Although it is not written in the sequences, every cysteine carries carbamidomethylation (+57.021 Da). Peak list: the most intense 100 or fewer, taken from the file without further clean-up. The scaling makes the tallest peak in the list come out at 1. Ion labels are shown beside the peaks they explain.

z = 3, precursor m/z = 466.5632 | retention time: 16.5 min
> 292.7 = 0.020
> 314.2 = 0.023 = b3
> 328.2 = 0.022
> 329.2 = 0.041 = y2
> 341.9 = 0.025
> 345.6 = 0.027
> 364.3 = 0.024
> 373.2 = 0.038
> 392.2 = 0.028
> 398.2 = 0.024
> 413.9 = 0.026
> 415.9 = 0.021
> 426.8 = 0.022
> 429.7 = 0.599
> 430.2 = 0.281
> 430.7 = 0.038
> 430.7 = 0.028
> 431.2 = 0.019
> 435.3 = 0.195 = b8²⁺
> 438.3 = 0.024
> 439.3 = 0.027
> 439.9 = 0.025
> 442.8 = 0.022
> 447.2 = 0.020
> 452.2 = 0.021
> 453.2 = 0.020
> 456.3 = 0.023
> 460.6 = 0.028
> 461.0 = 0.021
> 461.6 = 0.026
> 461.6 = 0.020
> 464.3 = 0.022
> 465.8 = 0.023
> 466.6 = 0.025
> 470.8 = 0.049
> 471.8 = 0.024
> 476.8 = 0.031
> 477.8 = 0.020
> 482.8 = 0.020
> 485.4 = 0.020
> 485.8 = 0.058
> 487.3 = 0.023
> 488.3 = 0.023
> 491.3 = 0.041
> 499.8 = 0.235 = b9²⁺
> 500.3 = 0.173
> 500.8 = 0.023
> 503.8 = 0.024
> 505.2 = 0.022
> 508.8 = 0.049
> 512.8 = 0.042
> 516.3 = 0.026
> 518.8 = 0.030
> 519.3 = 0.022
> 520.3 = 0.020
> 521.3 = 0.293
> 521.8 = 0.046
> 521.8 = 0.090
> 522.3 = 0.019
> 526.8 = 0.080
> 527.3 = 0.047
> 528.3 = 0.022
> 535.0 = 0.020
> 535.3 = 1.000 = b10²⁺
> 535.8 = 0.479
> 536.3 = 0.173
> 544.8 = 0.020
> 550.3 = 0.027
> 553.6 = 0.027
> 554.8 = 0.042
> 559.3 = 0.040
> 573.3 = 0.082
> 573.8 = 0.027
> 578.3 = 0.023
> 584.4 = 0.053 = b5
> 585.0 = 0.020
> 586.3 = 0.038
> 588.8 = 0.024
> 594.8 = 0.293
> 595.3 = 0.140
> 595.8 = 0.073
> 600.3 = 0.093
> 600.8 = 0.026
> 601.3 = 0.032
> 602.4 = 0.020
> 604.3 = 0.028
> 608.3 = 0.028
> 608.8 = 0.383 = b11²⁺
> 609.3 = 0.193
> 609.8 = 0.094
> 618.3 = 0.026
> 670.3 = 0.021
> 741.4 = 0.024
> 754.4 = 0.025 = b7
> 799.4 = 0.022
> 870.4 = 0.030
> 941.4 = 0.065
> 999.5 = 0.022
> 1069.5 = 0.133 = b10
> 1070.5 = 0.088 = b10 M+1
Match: KANNRVADEAFY [secure, 99%]
Modifications: none; Formula: C61H92N18O20; Calculated mass: 1396.6735 Da; Matched intensity: 30%; Observed mass: 1396.668 Da; Stretches of unproven order: K1-N3, N4-R5, V6-A7

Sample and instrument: Derived from Homo sapiens. Proteins were cut into peptides with chymotrypsin. The experiment used timsTOF Pro 2 as its mass spectrometer. Fragment tolerance: 0.5 m/z.